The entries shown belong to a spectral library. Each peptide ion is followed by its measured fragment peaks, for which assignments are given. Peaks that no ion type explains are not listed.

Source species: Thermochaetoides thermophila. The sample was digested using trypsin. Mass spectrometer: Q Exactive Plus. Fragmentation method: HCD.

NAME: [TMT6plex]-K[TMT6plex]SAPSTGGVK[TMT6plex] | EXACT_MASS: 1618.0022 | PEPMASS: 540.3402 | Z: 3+
230.17  0.40 (cleaved tag)
337.73  0.27 (b2++)
373.25  1.00 (b3++)
376.27  0.43 (y1)
421.78  0.12 (b4++)
437.76  0.19 (y7++)
465.29  0.33 (b5++)
475.34  0.10 (y2)
515.82  0.31 (b6++)
532.37  0.24 (y3)
534.34  0.41 (precursor-H2O+++)
544.33  0.22 (b7++)
572.84  0.29 (b8++)
589.39  0.62 (y4)
622.37  0.22 (b9++)
674.46  0.13 (b2)
690.43  0.37 (y5)
717.50  0.13 (a3)
745.50  0.32 (b3)
777.47  0.33 (y6)
874.52  0.97 (y7)
945.56  0.11 (y8)
1032.59  0.13 (y9)
Confidence in the match: very high

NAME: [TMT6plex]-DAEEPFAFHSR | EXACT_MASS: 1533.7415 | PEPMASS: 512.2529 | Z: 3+
102.05  0.11 (imm. E)
110.07  0.07 (imm. H)
120.08  0.09 (imm. F)
175.12  0.07 (y1)
200.11  0.07 (y3++)
217.13  0.10 (internal-PF-CO)
230.17  0.04 (cleaved tag)
245.13  0.05 (internal-PF)
262.15  0.09 (y2)
273.64  0.05 (y4++)
285.13  0.04 (internal-FH)
309.16  0.03 (y5++)
316.16  0.03 (internal-PFA)
345.20  0.05 (b1)
356.17  0.02 (internal-AFH)
382.18  0.05 (y3-NH3)
388.24  0.04 (a2)
399.21  0.17 (y3)
416.23  0.19 (b2)
431.22  0.08 (y7++)
517.28  0.09 (a3)
529.25  0.02 (y4-NH3)
545.28  0.58 (b3)
600.29  0.05 (y5-NH3)
617.31  0.54 (y5)
646.32  0.18 (a4)
656.31  0.06 (b4-H2O)
674.32  1.00 (b4)
764.38  0.27 (y6)
771.37  0.02 (b5)
861.44  0.15 (y7)
890.45  0.02 (a6)
918.44  0.05 (b6)
989.48  0.03 (b7)
Confidence in the match: very high